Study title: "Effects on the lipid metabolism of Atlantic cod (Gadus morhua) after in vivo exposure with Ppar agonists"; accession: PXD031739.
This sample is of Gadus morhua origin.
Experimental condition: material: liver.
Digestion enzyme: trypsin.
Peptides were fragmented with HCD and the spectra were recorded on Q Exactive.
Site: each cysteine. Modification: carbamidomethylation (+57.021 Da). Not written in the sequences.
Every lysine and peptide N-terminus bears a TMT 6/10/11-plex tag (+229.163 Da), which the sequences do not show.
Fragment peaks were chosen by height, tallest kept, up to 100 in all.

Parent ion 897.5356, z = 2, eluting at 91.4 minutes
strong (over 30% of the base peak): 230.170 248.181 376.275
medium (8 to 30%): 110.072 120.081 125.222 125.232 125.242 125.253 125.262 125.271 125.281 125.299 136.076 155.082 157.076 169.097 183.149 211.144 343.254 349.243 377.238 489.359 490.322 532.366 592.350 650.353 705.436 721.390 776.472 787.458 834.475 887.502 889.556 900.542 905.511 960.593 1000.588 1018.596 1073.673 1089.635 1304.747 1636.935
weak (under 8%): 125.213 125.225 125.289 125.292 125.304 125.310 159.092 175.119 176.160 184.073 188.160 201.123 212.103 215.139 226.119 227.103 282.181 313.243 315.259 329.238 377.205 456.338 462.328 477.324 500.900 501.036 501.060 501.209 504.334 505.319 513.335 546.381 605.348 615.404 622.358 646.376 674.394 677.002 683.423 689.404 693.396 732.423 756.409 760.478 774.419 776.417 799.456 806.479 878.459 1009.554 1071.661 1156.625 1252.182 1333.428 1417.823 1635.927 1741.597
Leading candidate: FLCALALALSEK, firm, 99%
Modified residues: only the fixed ones | Monoisotopic mass: 1793.0527 Da | Backbone bonds with an ion: 11 of 11 | Taxon: Gadus morhua | Precursor neutral mass: 1793.057 Da | Residues the ladder does not order: none
Ions assigned: {"376.275": "y1 +K", "505.319": "y2 +E", "592.350": "y3 +S", "705.436": "y4 +L", "776.472": "y5 +A", "889.556": "y6 +L", "960.593": "y7 +A", "1073.673": "y8 +L", "1304.747": "y10 +CA", "1417.823": "y11 +L", "377.238": "b1 +F", "490.322": "b2 +L", "650.353": "b3 +C", "721.390": "b4 +A", "834.475": "b5 +L", "905.511": "b6 +A", "1018.596": "b7 +L", "1089.635": "b8 +A", "887.502": "b6-18", "1000.588": "b7-18", "349.243": "a1", "462.328": "a2", "622.358": "a3", "693.396": "a4", "806.479": "a5", "120.081": "Imm-F", "230.170": "cleaved tag"}